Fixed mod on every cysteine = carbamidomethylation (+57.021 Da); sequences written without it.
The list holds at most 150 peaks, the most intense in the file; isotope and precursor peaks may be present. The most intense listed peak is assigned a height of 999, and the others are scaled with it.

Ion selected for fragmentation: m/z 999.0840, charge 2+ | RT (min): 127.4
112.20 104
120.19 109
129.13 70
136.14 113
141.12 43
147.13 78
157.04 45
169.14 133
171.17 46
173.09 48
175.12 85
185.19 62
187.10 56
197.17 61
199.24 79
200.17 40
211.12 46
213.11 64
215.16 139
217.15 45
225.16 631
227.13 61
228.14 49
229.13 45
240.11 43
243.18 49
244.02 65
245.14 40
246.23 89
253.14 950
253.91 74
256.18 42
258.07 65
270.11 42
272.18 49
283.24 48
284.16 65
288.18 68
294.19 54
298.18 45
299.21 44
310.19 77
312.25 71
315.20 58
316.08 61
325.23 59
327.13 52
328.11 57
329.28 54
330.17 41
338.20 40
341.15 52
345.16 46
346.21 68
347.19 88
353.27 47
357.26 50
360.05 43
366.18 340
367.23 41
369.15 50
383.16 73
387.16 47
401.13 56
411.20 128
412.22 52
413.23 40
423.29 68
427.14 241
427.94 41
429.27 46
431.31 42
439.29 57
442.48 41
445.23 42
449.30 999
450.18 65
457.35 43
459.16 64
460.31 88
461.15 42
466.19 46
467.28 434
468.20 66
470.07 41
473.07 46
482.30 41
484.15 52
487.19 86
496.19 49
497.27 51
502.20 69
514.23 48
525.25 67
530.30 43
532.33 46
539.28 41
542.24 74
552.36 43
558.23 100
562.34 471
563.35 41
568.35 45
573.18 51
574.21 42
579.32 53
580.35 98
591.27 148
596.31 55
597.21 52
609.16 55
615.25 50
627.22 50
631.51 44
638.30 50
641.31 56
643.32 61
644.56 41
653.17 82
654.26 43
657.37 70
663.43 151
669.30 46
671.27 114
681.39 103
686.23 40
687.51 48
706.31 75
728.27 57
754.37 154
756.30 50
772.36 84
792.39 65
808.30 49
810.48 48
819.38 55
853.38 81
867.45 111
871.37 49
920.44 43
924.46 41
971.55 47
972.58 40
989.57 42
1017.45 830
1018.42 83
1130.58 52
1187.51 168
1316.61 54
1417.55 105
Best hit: (+26.02)-LIITITEGIPTLDMLTVK
Assignment confidence: 0.90
Alternatives: n/a
Monoisotopic mass: 1996.1530 Da
Explained intensity: 49%
Backbone bonds with an ion: 16 of 17
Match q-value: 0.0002
Measured neutral mass: 1996.153 Da
Order not fixed by the main ion series: L1-I2
Peak labels: b4-H2O 449.30; b2 253.14; y9 1017.45; a2 225.16; b5-H2O 562.34; b4 467.28; b3 366.18; y11 1187.51; b6-H2O 663.43; y5 591.27; b8 867.45; a1 112.20; b6 681.39; b5 580.35; y2 246.23; y4 460.31; y3 347.19; y9 isotope 1018.42; y1 147.13; y6 706.31; b4 isotope 468.20; b4-H2O isotope 450.18; b7-H2O 792.39; a4 439.29; y7 819.38; y12 1316.61; y10 1130.58; b7 810.48; a5 552.36; y8 920.44; b5-H2O isotope 563.35; b3 isotope 367.23; a3 338.20

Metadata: In terms of species, the sample is from Salmonella phage SPN3US. Sample details: material: cells; medium: M9CA medium with glucose. Proteins were digested with trypsin. Which instrument? Orbitrap Fusion Lumos. Expect fragment mass errors of up to 0.5 m/z.